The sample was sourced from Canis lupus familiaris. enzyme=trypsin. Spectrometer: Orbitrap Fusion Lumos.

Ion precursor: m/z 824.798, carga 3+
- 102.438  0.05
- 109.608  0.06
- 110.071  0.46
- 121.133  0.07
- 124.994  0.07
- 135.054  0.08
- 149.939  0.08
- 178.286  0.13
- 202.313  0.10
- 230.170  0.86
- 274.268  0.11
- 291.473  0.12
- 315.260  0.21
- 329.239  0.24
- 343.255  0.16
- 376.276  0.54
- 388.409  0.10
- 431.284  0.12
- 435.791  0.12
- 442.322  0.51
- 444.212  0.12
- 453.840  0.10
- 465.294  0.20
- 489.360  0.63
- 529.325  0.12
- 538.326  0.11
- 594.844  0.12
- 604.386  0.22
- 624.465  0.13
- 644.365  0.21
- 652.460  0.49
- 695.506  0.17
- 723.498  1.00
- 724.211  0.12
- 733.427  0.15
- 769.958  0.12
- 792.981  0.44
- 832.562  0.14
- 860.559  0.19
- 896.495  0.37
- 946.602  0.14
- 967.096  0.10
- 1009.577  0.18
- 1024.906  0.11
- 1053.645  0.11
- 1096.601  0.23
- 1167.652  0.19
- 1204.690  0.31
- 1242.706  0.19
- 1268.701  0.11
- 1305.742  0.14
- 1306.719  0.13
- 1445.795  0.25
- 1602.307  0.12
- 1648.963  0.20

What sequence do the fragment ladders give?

Charge 3+ and m/z 824.798 put the neutral mass of the precursor at 2471.372 Da.

Take water plus a proton (19.018) as the start and read the y series from the C-terminus:
y1 376.276: +357.258 = K(+229.16)
y2 489.360: +113.084 = L/I
y3 604.386: +115.026 = D
y4 733.427: +129.041 = E
y5 896.495: +163.068 = Y
y6 1009.577: +113.082 = L/I
y7 1096.601: +87.024 = S
y8 1167.652: +71.051 = A
y9 1268.701: +101.049 = T
From the final y ion to the whole peptide (MH+): 1203.68 = residues not identified by this step

With a proton (1.007) as the starting point, the b ladder from the N-terminus reads:
b1 329.239: +328.232 = V with the terminal +229.16
b2 442.322: +113.083 = L/I
b4 652.460: +210.138 = maybe L/I + P; order not shown
b5 723.498: +71.038 = A
b6 860.559: +137.061 = H
b ion 1204.690: +344.131 = residues not identified by this step
b ion 1305.742: +101.052 = T

Together the steps give (+229.16)-VL<gap 210.138>AH<gap 344.131>TASLYEDLK(+229.16), with each open stretch written as its mass. Leu and Ile weigh the same, so both are written L.

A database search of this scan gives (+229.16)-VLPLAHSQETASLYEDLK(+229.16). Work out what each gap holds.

- PL: calculated 210.137, observed 210.138
- SQE: calculated 344.133, observed 344.131
The peptide's calculated mass is 2471.368 Da.

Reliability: 99%
Peak identities: 110.071 H immonium, 230.170 intact tag, 329.239 b1, 376.276 y1, 442.322 b2, 465.294 b7-18^2+, 489.360 y2, 529.325 b8-18^2+, 538.326 b8^2+, 604.386 y3, 624.465 a4, 644.365 b10-18^2+, 652.460 b4, 695.506 a5, 723.498 b5, 733.427 y4, 832.562 a6, 860.559 b6, 896.495 y5, 1009.577 y6, 1096.601 y7, 1167.652 y8, 1204.690 b9, 1268.701 y9, 1305.742 b10, 1445.795 b12-18